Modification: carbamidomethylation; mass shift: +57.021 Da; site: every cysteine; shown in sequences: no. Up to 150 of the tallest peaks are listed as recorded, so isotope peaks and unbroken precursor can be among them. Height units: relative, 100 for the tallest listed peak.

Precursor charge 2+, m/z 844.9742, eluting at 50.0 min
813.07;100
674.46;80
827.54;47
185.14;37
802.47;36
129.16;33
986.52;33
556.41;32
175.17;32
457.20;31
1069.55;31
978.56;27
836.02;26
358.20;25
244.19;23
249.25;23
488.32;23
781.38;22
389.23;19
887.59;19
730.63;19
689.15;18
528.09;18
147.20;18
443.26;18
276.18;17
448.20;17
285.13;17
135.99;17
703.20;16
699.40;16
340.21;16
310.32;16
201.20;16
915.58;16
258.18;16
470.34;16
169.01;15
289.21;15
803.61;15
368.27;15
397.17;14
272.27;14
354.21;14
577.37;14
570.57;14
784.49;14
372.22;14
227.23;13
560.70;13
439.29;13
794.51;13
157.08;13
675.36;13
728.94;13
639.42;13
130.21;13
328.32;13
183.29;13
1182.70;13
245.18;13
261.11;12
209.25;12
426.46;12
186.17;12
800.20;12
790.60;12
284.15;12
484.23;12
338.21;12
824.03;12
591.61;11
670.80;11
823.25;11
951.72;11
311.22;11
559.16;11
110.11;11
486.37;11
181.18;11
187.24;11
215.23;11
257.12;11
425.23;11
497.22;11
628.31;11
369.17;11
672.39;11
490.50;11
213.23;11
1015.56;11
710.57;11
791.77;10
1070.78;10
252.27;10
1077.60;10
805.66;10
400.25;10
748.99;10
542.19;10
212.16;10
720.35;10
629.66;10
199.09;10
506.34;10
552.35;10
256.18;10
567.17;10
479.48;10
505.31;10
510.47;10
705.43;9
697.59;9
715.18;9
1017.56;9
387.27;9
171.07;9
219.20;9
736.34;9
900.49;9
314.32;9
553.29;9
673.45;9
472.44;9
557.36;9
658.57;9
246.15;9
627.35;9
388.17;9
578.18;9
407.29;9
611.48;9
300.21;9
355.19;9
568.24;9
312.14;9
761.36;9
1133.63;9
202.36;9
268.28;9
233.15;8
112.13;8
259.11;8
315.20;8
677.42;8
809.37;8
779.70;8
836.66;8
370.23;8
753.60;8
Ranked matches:
1) KGVSALM[+15.9949]ALKPETATR (prob. 0.99)
Mods: oxidation on M7
Molecular formula: C72H129N21O23S
Calculated mass: 1687.9291 Da
Explained intensity: 22%
Observed mass: 1687.934 Da
Order not fixed by the main ion series: K1-G2, V3-S4, T13-A14
Fragment ions: 175.17 = y1+; 186.17 = b2+; 258.18 = y2-H2O+; 268.28 = b3-NH3+; 276.18 = y2+; 354.21 = b4-H2O+; 372.22 = b4+; 443.26 = b5+; 448.20 = y4+; 556.41 = b6+; 557.36 = b6+ 13C; 577.37 = y5+; 674.46 = y6+; 675.36 = y6+ 13C; 784.49 = y7-H2O+; 802.47 = y7+; 803.61 = y7+ 13C; 836.02 = prec-H2O++; 887.59 = b9+; 915.58 = y8+; 986.52 = y9+; 1015.56 = b10+; 1133.63 = y10+

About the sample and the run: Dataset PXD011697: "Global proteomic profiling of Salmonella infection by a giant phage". Species of origin: Salmonella phage SPN3US. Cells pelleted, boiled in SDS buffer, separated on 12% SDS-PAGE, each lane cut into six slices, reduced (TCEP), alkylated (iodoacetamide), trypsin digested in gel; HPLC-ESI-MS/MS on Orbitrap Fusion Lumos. Proteins were proteolysed with trypsin. These spectra were measured on Orbitrap Fusion Lumos. Fragment m/z values are accurate only to about 0.5.